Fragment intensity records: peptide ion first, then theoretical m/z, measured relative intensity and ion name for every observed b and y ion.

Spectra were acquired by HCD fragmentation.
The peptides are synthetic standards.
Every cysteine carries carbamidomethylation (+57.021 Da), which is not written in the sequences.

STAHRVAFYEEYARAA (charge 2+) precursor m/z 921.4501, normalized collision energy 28
(388.230 72) [y4],
(397.183 74) [b4],
(551.294 438) [y5],
(553.284 223) [b5],
(646.307 188) [b11^2+],
(680.336 332) [y6],
(723.362 155) [y12^2+],
(727.839 127) [b12^2+],
(763.357 125) [b13^2+],
(791.892 110) [y13^2+],
(827.410 227) [y14^2+],
(841.408 999) [b14^2+],
(870.458 89) [b8],
(876.926 318) [b15^2+],
(972.442 112) [y8],
(1119.510 139) [y9],
(1162.564 295) [b10],
(1190.548 328) [y10],
(1289.616 211) [y11],
(1291.607 272) [b11]

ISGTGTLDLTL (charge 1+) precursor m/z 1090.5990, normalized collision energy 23
(517.262 152) [b6],
(574.345 51) [y5],
(630.346 241) [b7],
(675.392 69) [y6],
(732.414 102) [y7],
(745.373 798) [b8],
(833.461 89) [y8],
(858.457 999) [b9],
(890.483 307) [y9],
(959.504 711) [b10],
(977.515 104) [y10]

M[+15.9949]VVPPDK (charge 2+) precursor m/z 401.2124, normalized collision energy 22
(147.113 53) [y1],
(228.626 6) [y4^2+],
(247.111 352) [b2],
(262.140 13) [y2],
(278.160 19) [y5^2+],
(346.180 391) [b3],
(359.193 66) [y3],
(443.232 5) [b4],
(456.245 999) [y4],
(555.314 564) [y5],
(654.382 71) [y6]

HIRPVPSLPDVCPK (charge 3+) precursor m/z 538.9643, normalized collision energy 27
(147.113 26) [y1],
(204.129 7) [b3^2+],
(244.166 179) [y2],
(251.150 35) [b2],
(302.190 99) [b5^2+],
(350.716 103) [b6^2+],
(358.176 895) [y6^2+],
(394.232 416) [b7^2+],
(404.196 50) [y3],
(407.251 20) [b3],
(414.718 42) [y7^2+],
(450.774 493) [b8^2+],
(499.301 14) [b9^2+],
(503.265 230) [y4],
(506.760 79) [y9^2+],
(556.814 187) [b10^2+],
(603.373 164) [b5],
(606.348 64) [b11^2+],
(618.292 104) [y5],
(682.871 79) [y12^2+],
(686.364 62) [b12^2+],
(715.344 999) [y6],
(734.890 4) [b13^2+],
(739.413 121) [y13^2+],
(787.457 258) [b7],
(828.428 36) [y7],
(900.541 284) [b8],
(915.460 49) [y8],
(1012.513 31) [y9],
(1112.621 5) [b10],
(1211.690 9) [b11]

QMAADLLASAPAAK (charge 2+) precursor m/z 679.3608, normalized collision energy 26
(147.113 514) [y1],
(260.106 517) [b2],
(386.240 639) [y4],
(457.277 289) [y5],
(544.309 539) [y6],
(615.346 999) [y7],
(630.292 295) [b6],
(728.430 794) [y8],
(956.541 369) [y10],
(1098.615 559) [y12]

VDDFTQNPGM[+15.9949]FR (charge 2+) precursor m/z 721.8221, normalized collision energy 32
(175.119 59) [y1],
(215.103 171) [b2],
(322.187 112) [y2],
(330.130 540) [b3],
(469.223 28) [y3],
(477.198 51) [b4],
(526.244 83) [y4],
(578.246 58) [b5],
(623.297 999) [y5],
(672.288 14) [y11^2+],
(706.304 18) [b6],
(737.340 420) [y6],
(820.347 39) [b7],
(865.398 325) [y7],
(966.446 399) [y8],
(1113.515 72) [y9],
(1228.542 71) [y10],
(1343.568 57) [y11]

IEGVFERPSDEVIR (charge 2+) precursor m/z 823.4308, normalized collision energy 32
(175.119 415) [y1],
(243.134 132) [b2],
(288.203 42) [y2],
(300.155 209) [b3],
(387.271 151) [y3],
(399.224 56) [b4],
(486.267 308) [y8^2+],
(516.314 628) [y4],
(550.788 35) [y9^2+],
(624.323 20) [y10^2+],
(630.299 59) [b11^2+],
(631.341 30) [y5],
(673.857 16) [y11^2+],
(679.833 14) [b12^2+],
(702.367 999) [y12^2+],
(766.889 44) [y13^2+],
(815.426 498) [y7],
(831.436 135) [b7],
(971.527 16) [y8],
(1015.521 13) [b9],
(1130.548 578) [b10],
(1247.638 14) [y10],
(1259.590 214) [b11],
(1358.659 149) [b12],
(1471.743 149) [b13]

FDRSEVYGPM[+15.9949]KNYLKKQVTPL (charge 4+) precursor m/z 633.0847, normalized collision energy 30
(132.102 41) [y1],
(229.155 999) [y2],
(263.103 7) [b2],
(318.143 29) [b5^2+],
(330.202 53) [y3],
(367.677 25) [b6^2+],
(407.263 7) [y7^2+],
(449.209 12) [b7^2+],
(477.719 23) [b8^2+],
(525.969 20) [y13^3+],
(544.976 24) [y14^3+],
(599.331 34) [y15^3+],
(635.278 155) [b5],
(658.336 16) [b16^3+],
(675.368 15) [y17^3+],
(701.023 18) [b17^3+],
(720.832 28) [b12^2+],
(734.045 80) [b18^3+],
(734.347 281) [b6],
(767.728 463) [b19^3+],
(788.450 44) [y13^2+],
(802.364 34) [b13^2+],
(816.961 65) [y14^2+],
(858.906 16) [b14^2+],
(897.410 73) [b7],
(922.954 14) [b15^2+],
(954.432 64) [b8],
(1198.520 10) [b10]

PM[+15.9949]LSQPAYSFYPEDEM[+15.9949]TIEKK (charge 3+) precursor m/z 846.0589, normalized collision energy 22
(147.113 70) [y1],
(245.095 416) [b2],
(275.208 136) [y2],
(358.180 268) [b3],
(383.212 49) [y6^2+],
(404.250 61) [y3],
(445.212 119) [b4],
(447.734 98) [y7^2+],
(505.247 38) [y8^2+],
(569.768 57) [y9^2+],
(573.270 428) [b5],
(618.295 877) [y10^2+],
(699.826 333) [y11^2+],
(741.360 217) [b7],
(773.361 85) [y12^2+],
(816.877 103) [y13^2+],
(898.408 77) [y14^2+],
(904.423 169) [b8],
(933.927 36) [y15^2+],
(982.453 647) [y16^2+],
(991.455 160) [b9],
(1009.487 73) [y8],
(1046.483 95) [y17^2+],
(1089.999 171) [y18^2+],
(1138.524 375) [b10],
(1138.530 375) [y9],
(1146.541 290) [y19^2+],
(1235.582 999) [y10],
(1301.587 241) [b11],
(1398.640 104) [b12],
(1398.646 104) [y11]

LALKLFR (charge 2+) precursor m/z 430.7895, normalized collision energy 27
(175.119 96) [y1],
(185.128 560) [b2],
(282.187 144) [y4^2+],
(298.213 57) [b3],
(322.187 174) [y2],
(338.729 740) [y5^2+],
(374.247 999) [y6^2+],
(426.307 34) [b4],
(435.271 812) [y3],
(539.392 44) [b5],
(563.366 895) [y4],
(676.450 932) [y5],
(686.460 21) [b6],
(747.488 352) [y6]

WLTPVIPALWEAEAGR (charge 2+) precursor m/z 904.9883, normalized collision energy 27
(175.119 6) [y1],
(300.171 206) [b2],
(303.178 12) [y3],
(401.218 195) [b3],
(503.257 21) [y5],
(550.280 76) [y10^2+],
(597.340 35) [b5],
(606.822 64) [y11^2+],
(632.300 27) [y6],
(704.883 252) [y13^2+],
(710.424 68) [b6],
(755.407 177) [y14^2+],
(818.379 56) [y7],
(931.463 15) [y8],
(1099.553 999) [y10],
(1212.637 139) [y11],
(1311.706 44) [y12],
(1408.758 497) [y13],
(1509.806 139) [y14]